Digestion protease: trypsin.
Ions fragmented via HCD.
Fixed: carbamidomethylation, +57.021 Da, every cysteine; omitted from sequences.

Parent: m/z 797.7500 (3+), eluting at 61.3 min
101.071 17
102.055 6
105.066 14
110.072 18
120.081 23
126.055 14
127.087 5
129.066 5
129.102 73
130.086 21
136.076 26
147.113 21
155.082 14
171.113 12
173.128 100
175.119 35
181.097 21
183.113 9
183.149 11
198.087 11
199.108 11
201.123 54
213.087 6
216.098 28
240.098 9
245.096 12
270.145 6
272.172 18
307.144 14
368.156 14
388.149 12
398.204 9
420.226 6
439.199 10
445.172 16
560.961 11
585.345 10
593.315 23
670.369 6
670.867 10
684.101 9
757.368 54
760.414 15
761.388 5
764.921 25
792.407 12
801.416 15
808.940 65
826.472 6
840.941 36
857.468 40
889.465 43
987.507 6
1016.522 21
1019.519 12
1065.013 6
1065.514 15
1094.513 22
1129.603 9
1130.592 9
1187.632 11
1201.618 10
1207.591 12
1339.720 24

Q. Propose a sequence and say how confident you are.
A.
1. SLSQPTPPPM[Oxidation]PILSQSEAKNPR: high

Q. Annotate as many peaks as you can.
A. 173.13 a2 | 808.94 y15-CH4SO++ | 201.12 b2 | 889.47 y16++ | 857.47 y16-CH4SO++ | 840.94 y15++ | 175.12 y1 | 1339.72 y12 | 1016.52 y9 | 272.17 y2 | 101.07 immonium Q | 760.41 y14-CH4SO++ | 801.42 y7 | 792.41 y14++ | 439.20 internal PPPM[Oxidation] | 585.35 y5 | 1129.60 y10 | 398.20 b4-H2O | 183.11 b2-H2O | 102.06 immonium E | 270.15 b3-H2O | 670.37 y12++

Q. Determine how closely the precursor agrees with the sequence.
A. m/z calculated: 797.7494. Resulting error: +0.7 ppm.